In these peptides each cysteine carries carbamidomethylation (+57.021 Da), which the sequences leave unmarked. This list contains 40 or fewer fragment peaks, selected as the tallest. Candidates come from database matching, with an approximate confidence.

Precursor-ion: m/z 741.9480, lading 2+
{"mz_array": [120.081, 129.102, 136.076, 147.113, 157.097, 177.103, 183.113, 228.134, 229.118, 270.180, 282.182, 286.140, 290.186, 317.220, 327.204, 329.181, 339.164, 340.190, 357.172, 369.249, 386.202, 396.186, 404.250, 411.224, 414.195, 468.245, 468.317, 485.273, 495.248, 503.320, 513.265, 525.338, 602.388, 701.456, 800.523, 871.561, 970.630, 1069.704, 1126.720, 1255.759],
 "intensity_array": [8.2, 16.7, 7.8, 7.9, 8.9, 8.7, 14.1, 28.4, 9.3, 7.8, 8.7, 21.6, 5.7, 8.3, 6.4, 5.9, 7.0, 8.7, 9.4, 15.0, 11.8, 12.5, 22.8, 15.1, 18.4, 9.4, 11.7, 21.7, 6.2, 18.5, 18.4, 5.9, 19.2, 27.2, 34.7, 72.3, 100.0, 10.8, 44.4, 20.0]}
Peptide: AGVEGVVAVVVVSGLK
ID confidence: near certain
Modified residues: none; Formula: C67H119N17O20; Precursor mass error: -0.2 ppm; Intensity explained: 82%; Bonds covered: 12 of 15; Protein match: DUF967 domain-containing protein (BJF96_g778, A0A2J8DPP8); Organism: Verticillium dahliae; Neutral mass: 1481.881 Da
Matched peaks:
  129.102 y1-H2O
  147.113 y1
  157.097 int. GV
  228.134 b3
  229.118 int. VE
  270.180 int. VVA
  286.140 int. GVE
  317.220 y3
  327.204 int. GVVA
  339.164 b4-H2O
  369.249 int. VVAV
  386.202 a5
  396.186 b5-H2O
  404.250 y4
  414.195 b5
  485.273 a6
  503.320 y5
  513.265 b6
  602.388 y6
  701.456 y7
  800.523 y8
  871.561 y9
  970.630 y10
  1069.704 y11
  1126.720 y12
  1255.759 y13

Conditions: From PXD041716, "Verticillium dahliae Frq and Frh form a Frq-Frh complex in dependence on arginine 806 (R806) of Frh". The sample was taken from Verticillium dahliae JR2. Recorded for this sample: strain: JR2; material: mycelium; medium: simulated xylem medium; time: 2 days; extract: GFP pull-down eluate. The peptides result from digestion with trypsin. Data acquired on Q Exactive HF. These are deconvoluted peaks, so an ion of higher charge, the precursor included, can appear at its 1+ m/z.